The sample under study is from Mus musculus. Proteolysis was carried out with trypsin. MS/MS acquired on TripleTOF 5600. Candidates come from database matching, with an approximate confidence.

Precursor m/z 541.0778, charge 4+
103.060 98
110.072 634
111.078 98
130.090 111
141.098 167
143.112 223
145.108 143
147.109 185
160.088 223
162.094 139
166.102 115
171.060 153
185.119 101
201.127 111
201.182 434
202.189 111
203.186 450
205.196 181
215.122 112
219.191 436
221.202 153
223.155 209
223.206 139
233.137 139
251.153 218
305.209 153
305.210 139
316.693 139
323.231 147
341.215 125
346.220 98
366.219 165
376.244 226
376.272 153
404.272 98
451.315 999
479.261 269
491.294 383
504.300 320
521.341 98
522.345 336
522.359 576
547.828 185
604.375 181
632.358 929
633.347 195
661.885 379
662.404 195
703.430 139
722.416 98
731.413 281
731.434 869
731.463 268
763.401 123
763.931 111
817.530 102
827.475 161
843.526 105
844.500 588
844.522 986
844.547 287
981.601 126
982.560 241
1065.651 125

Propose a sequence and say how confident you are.
[+304.2054]-AQQVIHIIDFGLAK[+304.2054]
Assignment confidence: very strong, 99%

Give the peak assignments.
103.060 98 unknown
110.072 634 imm H
111.078 98 unknown
130.090 111 unknown
141.098 167 unknown
143.112 223 unknown
145.108 143 unknown
147.109 185 unknown
160.088 223 unknown
162.094 139 unknown
166.102 115 unknown
171.060 153 unknown
185.119 101 unknown
201.127 111 unknown
201.182 434 unknown
202.189 111 unknown
203.186 450 unknown
205.196 181 unknown
215.122 112 unknown
219.191 436 unknown
221.202 153 unknown
223.155 209 unknown
223.206 139 unknown
233.137 139 unknown
251.153 218 unknown
305.209 153 unknown
305.210 139 cleaved tag
316.693 139 unknown
323.231 147 unknown
341.215 125 internal-QVI
346.220 98 unknown
366.219 165 unknown
376.244 226 b1
376.272 153 unknown
404.272 98 unknown
451.315 999 y1
479.261 269 internal-HIID
491.294 383 b6++
504.300 320 b2
521.341 98 unknown
522.345 336 unknown
522.359 576 y2
547.828 185 b7++
604.375 181 b8++
632.358 929 b3
633.347 195 unknown
661.885 379 b9++
662.404 195 unknown
703.430 139 unknown
722.416 98 unknown
731.413 281 unknown
731.434 869 b4
731.463 268 unknown
763.401 123 unknown
763.931 111 b11++
817.530 102 unknown
827.475 161 b5-NH3
843.526 105 unknown
844.500 588 unknown
844.522 986 b5
844.547 287 unknown
981.601 126 unknown
982.560 241 unknown
1065.651 125 unknown

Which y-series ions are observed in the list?
y1 and y2.